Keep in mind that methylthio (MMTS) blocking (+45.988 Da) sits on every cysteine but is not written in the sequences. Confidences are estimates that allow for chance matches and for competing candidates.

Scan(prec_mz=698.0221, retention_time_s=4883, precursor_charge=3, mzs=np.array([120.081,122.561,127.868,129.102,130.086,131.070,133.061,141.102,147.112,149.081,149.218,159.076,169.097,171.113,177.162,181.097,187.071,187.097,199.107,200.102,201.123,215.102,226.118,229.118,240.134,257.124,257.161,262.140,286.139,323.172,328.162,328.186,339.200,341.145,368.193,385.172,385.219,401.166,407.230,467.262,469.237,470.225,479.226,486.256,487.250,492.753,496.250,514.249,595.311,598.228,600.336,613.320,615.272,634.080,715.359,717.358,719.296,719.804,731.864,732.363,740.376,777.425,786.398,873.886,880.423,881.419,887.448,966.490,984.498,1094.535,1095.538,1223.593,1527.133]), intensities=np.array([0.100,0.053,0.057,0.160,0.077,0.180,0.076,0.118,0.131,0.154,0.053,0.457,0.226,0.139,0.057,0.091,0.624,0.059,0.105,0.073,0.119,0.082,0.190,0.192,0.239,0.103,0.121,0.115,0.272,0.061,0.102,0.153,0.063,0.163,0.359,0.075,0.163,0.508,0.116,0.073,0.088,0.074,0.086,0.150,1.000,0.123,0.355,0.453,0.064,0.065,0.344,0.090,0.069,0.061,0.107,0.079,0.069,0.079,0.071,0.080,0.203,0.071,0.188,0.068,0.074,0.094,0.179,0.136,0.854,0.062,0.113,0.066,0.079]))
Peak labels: y1 147.112 | y2 262.140 | y4 487.250 | y5 600.336 | y6 715.359 | y7 786.398 | y8 887.448 | y9 984.498 | y9++ 492.753 | y14++ 740.376 | b2 187.071 | b3 286.139 | b4 401.166 | b5 514.249 | b6 613.320 | y1-H2O 129.102 | y1-NH3 130.086 | y4-H2O 469.237 | y4-NH3 470.225 | y9-H2O 966.490 | y10-NH3 1095.538 | y11-NH3 1223.593 | y14-NH3++ 731.864 | b6-H2O 595.311 | a2 159.076 | a5 486.256 | internal-PA-CO 141.102 | internal-PA 169.097 | internal-AV 171.113 | internal-PT-H2O 181.097 | internal-PT 199.107 | internal-AQ 200.102 | internal-DI-CO 201.123 | internal-VD 215.102 | internal-QP 226.118 | internal-DI 229.118 | internal-PAA 240.134 | internal-QQ 257.124 | internal-AQQ 328.162 | internal-VDI 328.186 | internal-LPQ 339.200 | internal-PQD 341.145 | internal-PAAQ 368.193 | internal-PTAD 385.172 | internal-PAAQQ 496.250 | y14-NH3++ isotope 732.363
Proposed peptide: DAVDIVPAAQQPTADLPQDK
Posterior probability: 0.99
PTMs: none | Formula: C90H146N24O33 | Intensity explained: 81% | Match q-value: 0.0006 | Protein's organism: Marchantia polymorpha | Precursor neutral mass: 2091.044 Da

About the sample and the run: The specimen is from Marchantia polymorpha. Proteins were subjected to digestion with trypsin. Tandem mass spectra were obtained on Orbitrap Exploris 480 by means of HCD fragmentation.